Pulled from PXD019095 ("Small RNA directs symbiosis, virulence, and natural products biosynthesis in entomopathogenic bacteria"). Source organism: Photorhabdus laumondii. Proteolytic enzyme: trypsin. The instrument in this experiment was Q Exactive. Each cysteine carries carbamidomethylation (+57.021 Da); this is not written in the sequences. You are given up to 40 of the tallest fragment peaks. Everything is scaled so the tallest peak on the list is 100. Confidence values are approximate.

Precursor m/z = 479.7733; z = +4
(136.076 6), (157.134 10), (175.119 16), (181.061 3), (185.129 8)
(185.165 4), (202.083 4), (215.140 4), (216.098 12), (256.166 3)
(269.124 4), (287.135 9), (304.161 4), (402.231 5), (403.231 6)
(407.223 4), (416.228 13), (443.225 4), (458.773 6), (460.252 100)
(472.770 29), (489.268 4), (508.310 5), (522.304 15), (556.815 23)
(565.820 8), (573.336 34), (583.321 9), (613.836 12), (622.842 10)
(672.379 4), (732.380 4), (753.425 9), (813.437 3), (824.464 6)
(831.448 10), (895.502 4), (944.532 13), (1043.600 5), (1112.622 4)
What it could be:
1. ALTAHHTVLVSNVIGVER | high
Chemical formula: C84H142N26O25 | Calculated mass: 1915.0639 Da | Matched intensity: 81% | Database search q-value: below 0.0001 | Source protein: Biosynthetic arginine decarboxylase (speA, Q7N121) | Location: 340-357 | Observed mass: 1915.064 Da
Assignments:
| m/z | ion |
|---|---|
| 157.13 | a2 |
| 175.12 | y1 |
| 185.13 | b2 |
| 202.08 | internal SN |
| 215.14 | internal LT |
| 287.14 | y2-17 |
| 304.16 | y2 |
| 403.23 | y3 |
| 407.22 | b8-18^2 |
| 416.23 | b8^2 |
| 443.23 | y4-17 |
| 460.25 | y4 |
| 472.77 | b9^2 |
| 522.30 | b10^2 |
| 556.82 | b11-18^2 |
| 565.82 | b11^2 |
| 573.34 | y5 |
| 613.84 | b12-18^2 |
| 622.84 | b12^2 |
| 732.38 | b7 |
| 813.44 | b8-18 |
| 831.45 | b8 |
| 944.53 | b9 |
| 1043.60 | b10 |
| 1112.62 | b11-18 |